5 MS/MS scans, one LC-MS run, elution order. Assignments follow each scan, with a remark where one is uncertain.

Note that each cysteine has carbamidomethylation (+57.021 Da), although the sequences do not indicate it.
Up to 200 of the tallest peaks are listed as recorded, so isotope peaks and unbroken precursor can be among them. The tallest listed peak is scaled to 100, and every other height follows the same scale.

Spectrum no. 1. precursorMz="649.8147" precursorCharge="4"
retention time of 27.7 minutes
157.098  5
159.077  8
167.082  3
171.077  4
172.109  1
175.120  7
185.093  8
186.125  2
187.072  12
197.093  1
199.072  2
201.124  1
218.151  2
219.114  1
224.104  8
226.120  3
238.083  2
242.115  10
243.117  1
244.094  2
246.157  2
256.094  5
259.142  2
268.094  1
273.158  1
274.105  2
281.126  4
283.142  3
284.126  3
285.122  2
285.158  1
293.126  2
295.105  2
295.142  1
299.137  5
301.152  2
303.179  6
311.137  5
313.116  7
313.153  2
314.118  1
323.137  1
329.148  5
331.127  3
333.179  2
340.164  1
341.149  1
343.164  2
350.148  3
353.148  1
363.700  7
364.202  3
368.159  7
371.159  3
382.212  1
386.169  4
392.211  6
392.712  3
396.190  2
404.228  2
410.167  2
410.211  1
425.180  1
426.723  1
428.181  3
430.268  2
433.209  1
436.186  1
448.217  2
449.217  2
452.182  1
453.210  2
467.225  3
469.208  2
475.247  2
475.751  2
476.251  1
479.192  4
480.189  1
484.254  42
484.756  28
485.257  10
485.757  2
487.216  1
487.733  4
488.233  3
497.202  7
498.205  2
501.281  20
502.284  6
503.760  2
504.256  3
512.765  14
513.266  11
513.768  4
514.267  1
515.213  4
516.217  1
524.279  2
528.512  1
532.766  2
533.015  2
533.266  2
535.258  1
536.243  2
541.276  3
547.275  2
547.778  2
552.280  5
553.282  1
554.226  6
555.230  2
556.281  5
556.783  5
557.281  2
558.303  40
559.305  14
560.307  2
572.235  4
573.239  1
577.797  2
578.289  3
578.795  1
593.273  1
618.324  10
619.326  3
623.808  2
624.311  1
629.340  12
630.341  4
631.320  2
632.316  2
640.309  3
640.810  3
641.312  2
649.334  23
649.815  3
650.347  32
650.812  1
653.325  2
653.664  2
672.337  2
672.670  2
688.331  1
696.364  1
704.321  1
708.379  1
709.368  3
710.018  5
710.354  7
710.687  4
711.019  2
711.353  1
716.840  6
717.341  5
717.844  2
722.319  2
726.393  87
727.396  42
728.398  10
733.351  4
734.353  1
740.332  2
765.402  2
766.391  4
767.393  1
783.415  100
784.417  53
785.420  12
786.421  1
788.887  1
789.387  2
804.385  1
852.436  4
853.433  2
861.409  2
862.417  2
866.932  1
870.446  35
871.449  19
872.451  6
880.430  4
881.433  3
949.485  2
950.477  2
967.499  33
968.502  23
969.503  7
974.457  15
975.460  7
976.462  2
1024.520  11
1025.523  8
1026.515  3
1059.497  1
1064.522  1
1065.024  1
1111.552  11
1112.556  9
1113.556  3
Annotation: none made
Sequence: none found
Some peaks fit a peptide that may have been co-isolated: GESGPSGPAGPTGAR/2 at m/z 649.31, with y1 175.120, b2 187.072, y2 246.157, b3 274.105, y3 303.179, b4 331.127, y4 404.228, b5 428.181, y5 501.281, b6 515.213, y6 558.303, b7 572.235, y7 629.340, y8 726.393, y9 783.415, y10 870.446, y11 967.499, y12 1024.520, y13 1111.552

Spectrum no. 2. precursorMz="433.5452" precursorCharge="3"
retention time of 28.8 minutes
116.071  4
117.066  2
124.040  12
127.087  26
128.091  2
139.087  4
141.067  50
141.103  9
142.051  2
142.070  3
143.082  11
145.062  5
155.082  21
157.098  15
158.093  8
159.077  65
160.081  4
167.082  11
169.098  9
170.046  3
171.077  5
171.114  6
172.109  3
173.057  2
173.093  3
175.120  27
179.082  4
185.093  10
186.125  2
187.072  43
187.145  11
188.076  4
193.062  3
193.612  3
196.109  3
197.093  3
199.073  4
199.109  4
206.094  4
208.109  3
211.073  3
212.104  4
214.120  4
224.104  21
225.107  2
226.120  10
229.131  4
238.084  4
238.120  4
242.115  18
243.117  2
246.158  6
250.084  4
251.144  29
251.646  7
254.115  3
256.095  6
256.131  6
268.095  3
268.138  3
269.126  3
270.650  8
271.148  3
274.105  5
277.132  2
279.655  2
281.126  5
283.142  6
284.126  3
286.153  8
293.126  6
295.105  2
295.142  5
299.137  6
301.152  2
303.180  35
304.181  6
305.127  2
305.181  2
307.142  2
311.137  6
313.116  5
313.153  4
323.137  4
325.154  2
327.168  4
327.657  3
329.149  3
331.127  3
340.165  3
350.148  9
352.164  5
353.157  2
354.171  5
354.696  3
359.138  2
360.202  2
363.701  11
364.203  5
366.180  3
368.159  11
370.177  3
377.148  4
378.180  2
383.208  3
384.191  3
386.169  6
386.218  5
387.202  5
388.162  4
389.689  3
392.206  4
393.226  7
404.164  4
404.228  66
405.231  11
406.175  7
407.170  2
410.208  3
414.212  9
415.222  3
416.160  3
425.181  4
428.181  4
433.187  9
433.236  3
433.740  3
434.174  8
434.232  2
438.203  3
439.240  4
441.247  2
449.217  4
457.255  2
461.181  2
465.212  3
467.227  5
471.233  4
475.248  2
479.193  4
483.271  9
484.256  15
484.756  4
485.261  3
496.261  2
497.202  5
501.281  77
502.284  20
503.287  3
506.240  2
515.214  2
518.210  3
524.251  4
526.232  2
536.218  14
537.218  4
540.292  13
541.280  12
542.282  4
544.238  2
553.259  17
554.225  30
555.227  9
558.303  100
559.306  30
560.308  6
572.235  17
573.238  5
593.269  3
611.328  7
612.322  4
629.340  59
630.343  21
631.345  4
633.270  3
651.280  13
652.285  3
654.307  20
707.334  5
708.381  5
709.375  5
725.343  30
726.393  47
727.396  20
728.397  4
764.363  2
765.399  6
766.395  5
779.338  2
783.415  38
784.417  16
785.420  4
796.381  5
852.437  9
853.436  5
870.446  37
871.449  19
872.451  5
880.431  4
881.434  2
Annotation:
117.066	int SG-CO
127.087	int GP-CO
128.091	int GP-CO M+1
141.103	int PA-CO
145.062	int SG
155.082	int GP
157.098	int PS-CO
158.093	y1-NH3
159.077	a2
160.081	a2 M+1
167.082	int PS-H2O
169.098	int PA
171.114	int PT-CO
175.120	y1
185.093	int PS
187.072	b2
188.076	b2 M+1
193.612	y4-H2O++
199.109	int PT
224.104	int SGP-H2O
225.107	int SGP-H2O M+1
226.120	int GPA
229.131	y2-NH3
238.120	int GPT-H2O
242.115	int SGP
243.117	int SGP M+1
246.158	y2
251.144	y5++
251.646	y5++ M+1
256.095	b3-H2O
256.131	int GPT
270.650	y6-H2O++
274.105	b3
279.655	y6++
283.142	int GPAG
286.153	y3-NH3
299.137	int GPSG
303.180	y3
304.181	y3 M+1
313.116	b4-H2O
313.153	int SGPA
327.168	int AGPT
329.149	int SGPS
331.127	b4
354.696	y8-H2O++
363.701	y8++
364.203	y8++ M+1
383.208	y9-H2O++
386.218	y4-H2O
387.202	y4-NH3
404.228	y4
405.231	y4 M+1
410.208	int PSGPA
428.181	b5
467.227	int PSGPAG
475.248	y11-H2O++
483.271	y5-H2O
484.256	y11++
484.756	y11++ M+1
485.261	y11++ M+2
497.202	b6-H2O
501.281	y5
502.284	y5 M+1
503.287	y5 M+2
515.214	b6
540.292	y6-H2O
541.280	y6-NH3
542.282	y6-NH3 M+1
544.238	a7
554.225	b7-H2O
555.227	b7-H2O M+1
558.303	y6
559.306	y6 M+1
560.308	y6 M+2
572.235	b7
573.238	b7 M+1
611.328	y7-H2O
629.340	y7
630.343	y7 M+1
631.345	y7 M+2
651.280	b8-H2O
652.285	b8-H2O M+1
708.381	y8-H2O
726.393	y8
727.396	y8 M+1
728.397	y8 M+2
765.399	y9-H2O
779.338	b10-H2O
783.415	y9
784.417	y9 M+1
785.420	y9 M+2
852.437	y10-H2O
853.436	y10-H2O M+1
870.446	y10
871.449	y10 M+1
872.451	y10 M+2
Sequence: GESGPSGPAGPTGAR picked at isotope +1 [good, 90%]

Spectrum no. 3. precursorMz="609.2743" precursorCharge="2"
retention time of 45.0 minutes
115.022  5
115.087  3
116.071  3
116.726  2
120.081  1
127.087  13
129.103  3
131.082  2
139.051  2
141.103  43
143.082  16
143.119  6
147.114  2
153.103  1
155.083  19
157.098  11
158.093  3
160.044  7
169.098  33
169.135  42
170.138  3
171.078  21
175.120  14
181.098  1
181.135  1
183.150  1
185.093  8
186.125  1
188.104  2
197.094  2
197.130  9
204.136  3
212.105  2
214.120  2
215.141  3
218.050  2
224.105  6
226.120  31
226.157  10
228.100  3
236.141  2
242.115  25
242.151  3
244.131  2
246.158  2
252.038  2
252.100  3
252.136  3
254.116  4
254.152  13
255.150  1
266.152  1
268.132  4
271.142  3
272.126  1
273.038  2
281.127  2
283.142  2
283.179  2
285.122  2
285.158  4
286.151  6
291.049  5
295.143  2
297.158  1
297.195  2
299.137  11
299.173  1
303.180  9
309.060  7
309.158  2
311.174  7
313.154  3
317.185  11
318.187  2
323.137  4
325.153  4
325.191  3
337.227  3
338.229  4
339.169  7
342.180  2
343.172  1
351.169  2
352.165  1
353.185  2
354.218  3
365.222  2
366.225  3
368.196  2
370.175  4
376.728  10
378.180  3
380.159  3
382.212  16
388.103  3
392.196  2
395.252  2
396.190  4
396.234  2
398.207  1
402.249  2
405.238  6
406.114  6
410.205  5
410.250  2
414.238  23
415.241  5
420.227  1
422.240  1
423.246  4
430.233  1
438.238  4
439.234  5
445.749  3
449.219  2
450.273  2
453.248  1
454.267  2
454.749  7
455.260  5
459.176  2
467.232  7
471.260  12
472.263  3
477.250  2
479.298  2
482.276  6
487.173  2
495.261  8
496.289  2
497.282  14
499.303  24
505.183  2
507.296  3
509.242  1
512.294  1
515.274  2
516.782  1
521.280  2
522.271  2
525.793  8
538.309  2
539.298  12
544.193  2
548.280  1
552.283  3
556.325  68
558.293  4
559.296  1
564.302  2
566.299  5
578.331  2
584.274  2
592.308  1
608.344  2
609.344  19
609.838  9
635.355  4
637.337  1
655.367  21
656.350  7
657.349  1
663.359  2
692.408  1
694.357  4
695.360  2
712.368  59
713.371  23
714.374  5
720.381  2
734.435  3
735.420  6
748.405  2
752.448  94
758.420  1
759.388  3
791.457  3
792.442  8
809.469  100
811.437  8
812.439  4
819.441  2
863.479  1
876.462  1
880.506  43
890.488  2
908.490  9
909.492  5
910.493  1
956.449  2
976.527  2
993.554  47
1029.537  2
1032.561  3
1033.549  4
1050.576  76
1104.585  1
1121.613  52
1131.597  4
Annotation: none made
Sequence: unassigned

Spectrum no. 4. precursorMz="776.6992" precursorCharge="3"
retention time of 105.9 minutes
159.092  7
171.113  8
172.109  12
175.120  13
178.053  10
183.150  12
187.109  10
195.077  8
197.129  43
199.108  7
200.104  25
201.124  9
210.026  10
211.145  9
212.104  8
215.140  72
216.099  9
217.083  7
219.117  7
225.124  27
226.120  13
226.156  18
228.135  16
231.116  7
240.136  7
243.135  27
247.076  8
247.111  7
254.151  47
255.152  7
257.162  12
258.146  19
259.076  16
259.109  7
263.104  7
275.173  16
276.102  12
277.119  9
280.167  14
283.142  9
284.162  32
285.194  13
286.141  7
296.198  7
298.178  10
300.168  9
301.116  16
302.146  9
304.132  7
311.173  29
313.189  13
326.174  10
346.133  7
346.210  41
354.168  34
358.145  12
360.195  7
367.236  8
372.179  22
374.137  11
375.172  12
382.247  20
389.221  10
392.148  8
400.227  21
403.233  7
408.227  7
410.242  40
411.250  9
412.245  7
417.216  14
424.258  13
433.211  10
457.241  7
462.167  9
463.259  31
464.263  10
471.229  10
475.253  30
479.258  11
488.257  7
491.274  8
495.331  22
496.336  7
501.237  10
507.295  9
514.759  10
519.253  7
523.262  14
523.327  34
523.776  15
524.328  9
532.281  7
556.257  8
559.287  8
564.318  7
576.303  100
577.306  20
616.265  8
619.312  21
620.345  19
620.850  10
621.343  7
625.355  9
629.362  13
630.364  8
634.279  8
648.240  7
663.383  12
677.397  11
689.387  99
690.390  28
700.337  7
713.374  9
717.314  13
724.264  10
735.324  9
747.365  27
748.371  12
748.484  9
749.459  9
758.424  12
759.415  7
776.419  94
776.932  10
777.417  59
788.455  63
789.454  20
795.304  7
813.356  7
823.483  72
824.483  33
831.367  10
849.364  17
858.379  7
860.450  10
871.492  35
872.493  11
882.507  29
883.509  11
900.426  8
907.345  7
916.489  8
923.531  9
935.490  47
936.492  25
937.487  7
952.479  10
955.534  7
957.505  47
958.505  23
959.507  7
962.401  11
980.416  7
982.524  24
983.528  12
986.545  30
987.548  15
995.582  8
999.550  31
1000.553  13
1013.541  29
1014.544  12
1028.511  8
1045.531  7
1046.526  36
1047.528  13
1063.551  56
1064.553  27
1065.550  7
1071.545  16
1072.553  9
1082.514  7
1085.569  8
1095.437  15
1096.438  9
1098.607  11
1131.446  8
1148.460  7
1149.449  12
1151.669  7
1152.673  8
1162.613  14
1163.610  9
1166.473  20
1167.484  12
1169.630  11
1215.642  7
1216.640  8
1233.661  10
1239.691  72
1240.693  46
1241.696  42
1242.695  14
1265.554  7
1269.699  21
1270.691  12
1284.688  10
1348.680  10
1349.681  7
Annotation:
215.140	a2
225.124	b2-H2O
243.135	b2
257.162	y2-H2O
258.146	y2-NH3
275.173	y2
286.141	int DAV
346.210	y3
354.168	b3-H2O
360.195	int M[+15.9949]VI
372.179	b3
374.137	int EFD-H2O
375.172	int VQM[+15.9949]
392.148	int EFD
457.241	y4-H2O
462.167	int DTNM
475.253	y4
488.257	int QM[+15.9949]VI
501.237	b4-H2O
519.253	b4
532.281	y9++
576.303	y5
577.306	y5 M+1
616.265	b5-H2O
634.279	b5
689.387	y6
690.390	y6 M+1
717.314	b6-H2O
735.324	b6
788.455	y7
789.454	y7 M+1
849.364	b7
871.492	y8-CH4SO
872.493	y8-CH4SO M+1
935.490	y8
936.492	y8 M+1
962.401	b8-H2O
980.416	b8
999.550	y9-CH4SO
1000.553	y9-CH4SO M+1
1045.531	y9-H2O
1046.526	y9-NH3
1047.528	y9-NH3 M+1
1063.551	y9
1064.553	y9 M+1
1065.550	y9 M+2
1095.437	b9
1096.438	b9 M+1
1148.460	b10-H2O
1149.449	b10-NH3
1162.613	y10
1163.610	y10 M+1
1166.473	b10
1167.484	b10 M+1
1215.642	y11-H2O
1216.640	y11-NH3
1233.661	y11
1284.688	y12-CH4SO
1348.680	y12
1349.681	y12 M+1
Sequence: ELEFDTNMDAVQM[+15.9949]VITEAQK [firm, 99%]
Likely interfering peptide: ANDITDEVLDGLNPIQTDVER/3 at m/z 776.39, with y1 175.120, b3 301.116, y3 403.233, y5 619.312, y6 747.365, y7 860.450, y8 957.505, y9 1071.545

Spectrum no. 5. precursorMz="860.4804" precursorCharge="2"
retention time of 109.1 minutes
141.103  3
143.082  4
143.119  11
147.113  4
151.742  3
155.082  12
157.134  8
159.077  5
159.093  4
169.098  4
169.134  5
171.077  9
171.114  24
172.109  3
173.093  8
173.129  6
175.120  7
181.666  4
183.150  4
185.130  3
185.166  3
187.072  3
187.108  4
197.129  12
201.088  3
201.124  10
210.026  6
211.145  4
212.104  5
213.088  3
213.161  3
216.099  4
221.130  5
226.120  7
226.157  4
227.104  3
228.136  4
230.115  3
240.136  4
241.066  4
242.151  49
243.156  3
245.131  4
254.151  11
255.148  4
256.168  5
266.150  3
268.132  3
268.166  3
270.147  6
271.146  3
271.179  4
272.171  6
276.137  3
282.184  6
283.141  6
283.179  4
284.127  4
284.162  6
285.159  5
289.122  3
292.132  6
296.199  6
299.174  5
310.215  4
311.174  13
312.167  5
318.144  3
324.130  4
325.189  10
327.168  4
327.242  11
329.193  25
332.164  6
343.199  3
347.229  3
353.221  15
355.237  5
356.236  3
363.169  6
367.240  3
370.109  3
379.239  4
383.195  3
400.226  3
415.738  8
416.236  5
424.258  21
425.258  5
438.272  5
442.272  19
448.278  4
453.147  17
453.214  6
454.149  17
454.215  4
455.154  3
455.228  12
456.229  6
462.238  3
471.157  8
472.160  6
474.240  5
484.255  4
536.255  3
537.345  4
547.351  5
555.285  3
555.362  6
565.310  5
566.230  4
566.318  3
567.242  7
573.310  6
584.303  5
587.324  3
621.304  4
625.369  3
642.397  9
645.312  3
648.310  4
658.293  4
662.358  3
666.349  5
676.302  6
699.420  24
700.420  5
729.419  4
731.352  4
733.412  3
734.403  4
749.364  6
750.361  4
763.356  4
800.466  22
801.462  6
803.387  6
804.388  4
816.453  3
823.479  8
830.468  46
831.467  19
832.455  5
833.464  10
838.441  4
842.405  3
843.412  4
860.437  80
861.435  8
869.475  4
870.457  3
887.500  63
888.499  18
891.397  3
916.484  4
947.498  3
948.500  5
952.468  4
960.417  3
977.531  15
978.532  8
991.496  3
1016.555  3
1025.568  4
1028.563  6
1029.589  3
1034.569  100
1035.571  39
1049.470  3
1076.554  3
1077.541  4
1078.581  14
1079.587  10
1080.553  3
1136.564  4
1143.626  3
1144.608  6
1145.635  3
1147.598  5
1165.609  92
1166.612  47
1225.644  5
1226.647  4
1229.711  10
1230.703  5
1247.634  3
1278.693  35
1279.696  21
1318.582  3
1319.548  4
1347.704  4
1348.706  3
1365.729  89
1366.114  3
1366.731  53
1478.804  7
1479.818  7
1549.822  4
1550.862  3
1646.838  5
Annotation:
143.082	int AA
143.119	a2
155.082	int GP
157.134	int AI-CO
159.077	int TG
171.114	b2
173.129	int IS-CO
175.120	y1
185.130	int AI
201.124	int IS
242.151	b3
243.156	b3 M+1
255.148	y2-NH3
256.168	int AAI
268.166	int IGP
272.171	y2
312.167	y3-NH3
327.242	a4
329.193	y3
332.164	int SLM
343.199	int AAIS
355.237	b4
424.258	b5-H2O
425.258	b5-H2O M+1
442.272	b5
537.345	b6-H2O
555.362	y5
625.369	y6-NH3
642.397	y6
699.420	y7
700.420	y7 M+1
800.466	y8
833.464	b8
887.500	y9
888.499	y9 M+1
1016.555	y10-H2O
1034.569	y10
1035.571	y10 M+1
1078.581	b11
1079.587	b11 M+1
1147.598	b12-H2O
1165.609	b12
1166.612	b12 M+1
1278.693	b13
1279.696	b13 M+1
1347.704	y13-H2O
1348.706	y13-H2O M+1
1365.729	y13
1366.731	y13 M+1
1478.804	y14
1479.818	y14 M+1
Sequence: VAAISLMFSTGSLIGPR [firm, 99%]

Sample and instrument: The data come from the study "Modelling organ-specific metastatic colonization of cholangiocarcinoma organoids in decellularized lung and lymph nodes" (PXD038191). The biological source of the sample is Homo sapiens. Experimental condition: material: decellularized lung tissue. Enzyme used for proteolysis: trypsin. The measurements used Orbitrap Fusion Lumos as the mass spectrometer and HCD for fragmentation.